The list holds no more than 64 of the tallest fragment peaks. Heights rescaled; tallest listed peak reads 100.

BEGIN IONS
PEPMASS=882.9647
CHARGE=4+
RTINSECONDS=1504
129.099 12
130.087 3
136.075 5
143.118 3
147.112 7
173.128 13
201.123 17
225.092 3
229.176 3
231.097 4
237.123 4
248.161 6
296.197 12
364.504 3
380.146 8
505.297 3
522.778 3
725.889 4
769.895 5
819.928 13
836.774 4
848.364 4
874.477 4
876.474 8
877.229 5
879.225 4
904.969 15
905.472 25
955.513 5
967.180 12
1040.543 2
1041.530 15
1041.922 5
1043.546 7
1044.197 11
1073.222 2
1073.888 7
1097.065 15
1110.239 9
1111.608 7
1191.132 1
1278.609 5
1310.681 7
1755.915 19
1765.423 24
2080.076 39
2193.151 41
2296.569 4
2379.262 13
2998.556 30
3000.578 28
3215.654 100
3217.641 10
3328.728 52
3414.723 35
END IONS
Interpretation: LSISETYDLKSVLGDVGITEVFSDRADLSGITK, 90%
Mods: none
Chemical formula: C155H254N38O55
Error: +1.4 ppm
Matched intensity: 59%
From protein: Alpha-1-antiproteinase (SERPINA1, P34955)
Position in protein: 313-345
Measured neutral mass: 3527.830 Da
Residues the ladder does not order: L1-S2, E5-K10, S11-V12, G14-V16, T19-L28, S29-I31
What each peak is:
m/z 130.087: y1-17
m/z 136.075: imm Y
m/z 147.112: y1
m/z 173.128: a2
m/z 201.123: b2
m/z 231.097: int ET
m/z 248.161: y2
m/z 296.197: b3-18
m/z 380.146: int TYD
m/z 505.297: y5
m/z 819.928: y15(2+)
m/z 876.474: y16(2+)
m/z 904.969: y17(2+)
m/z 905.472: y17(2+)+i
m/z 1040.543: y20(2+)
m/z 1043.546: y29(3+)
m/z 1097.065: y21(2+)
m/z 1110.239: y31(3+)
m/z 2080.076: y20
m/z 2193.151: y21
m/z 2379.262: y23
m/z 3215.654: y30
m/z 3328.728: y31

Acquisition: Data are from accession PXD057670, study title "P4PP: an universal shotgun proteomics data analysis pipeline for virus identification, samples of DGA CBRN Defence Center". The sample: strain: Vero; material: cell culture supernatant; extract: SP3 bead-based trypsin digest. Proteins were digested with trypsin. The data come from Q Exactive.